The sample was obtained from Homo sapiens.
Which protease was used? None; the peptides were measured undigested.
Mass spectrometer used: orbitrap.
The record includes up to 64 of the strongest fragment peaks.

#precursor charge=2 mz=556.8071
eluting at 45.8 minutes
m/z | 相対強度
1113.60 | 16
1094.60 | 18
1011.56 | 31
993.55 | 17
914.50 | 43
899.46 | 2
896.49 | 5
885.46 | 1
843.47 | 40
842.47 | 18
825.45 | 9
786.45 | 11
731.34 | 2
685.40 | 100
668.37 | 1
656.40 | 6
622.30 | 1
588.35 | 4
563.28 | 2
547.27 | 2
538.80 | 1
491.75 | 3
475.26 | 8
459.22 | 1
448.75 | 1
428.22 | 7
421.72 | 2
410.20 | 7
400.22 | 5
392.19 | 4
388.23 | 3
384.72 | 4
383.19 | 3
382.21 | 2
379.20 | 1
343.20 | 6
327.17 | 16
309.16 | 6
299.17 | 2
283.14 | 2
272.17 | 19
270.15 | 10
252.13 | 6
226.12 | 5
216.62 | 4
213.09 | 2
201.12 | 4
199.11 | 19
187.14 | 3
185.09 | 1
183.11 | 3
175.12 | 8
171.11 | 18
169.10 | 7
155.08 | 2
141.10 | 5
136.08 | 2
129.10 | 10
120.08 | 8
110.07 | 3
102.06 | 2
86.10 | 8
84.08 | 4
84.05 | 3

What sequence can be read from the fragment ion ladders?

For the precursor at m/z 556.8071 in charge state 2+, the neutral mass is 1111.600 Da.

Starting from water plus a proton (19.018), the y series reads from the C-terminus:
y1 175.12: +156.10 = R
y? 388.23: +213.11 = a gap that may be G + R, or N + V (this step gives no order)
y? 475.26: +87.03 = S
y? 588.35: +113.09 = L/I
y? 685.40: +97.05 = P
y? 786.45: +101.05 = T
y? 843.47: +57.02 = G
y? 914.50: +71.03 = A
y? 1011.56: +97.06 = P
Step from the final y ion to the whole peptide (MH+): 101.05 = T

The b ions, taken from the N-terminus, build up from a proton (1.007):
b2 199.11: +198.10 = a gap that may be P + T (this step gives no order)
b3 270.15: +71.04 = A
b4 327.17: +57.02 = G
b5 428.22: +101.05 = T

Together the steps give TPAGTPLS(213.11 Da)R, with each open stretch written as its mass. Any L could be I.

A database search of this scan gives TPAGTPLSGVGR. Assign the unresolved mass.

213.11: GVG, 213.111 by calculation
The whole peptide comes to 1111.599 Da, against 1111.600 measured.

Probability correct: 99%
Peaks accounted for: y1 = 175.12, y4 = 388.23, y5 = 475.26, y6 = 588.35, y7 = 685.40, y7++ = 343.20, y8 = 786.45, y9 = 843.47, y10 = 914.50, y11 = 1011.56, b2 = 199.11, b3 = 270.15, b4 = 327.17, b5 = 428.22, y7-NH3 = 668.37, y8-H2O++ = 384.72, y9-H2O = 825.45, y10-H2O = 896.49, y10-H2O++ = 448.75, y11-H2O = 993.55, b3-H2O = 252.13, b4-H2O = 309.16, b5-H2O = 410.20, a2 = 171.11, a4 = 299.17, a5 = 400.22, int(PA-CO) = 141.10, int(PA) = 169.10, int(LS-H2O) = 183.11, int(LS) = 201.12, int(PAG) = 226.12, imm L/I = 86.10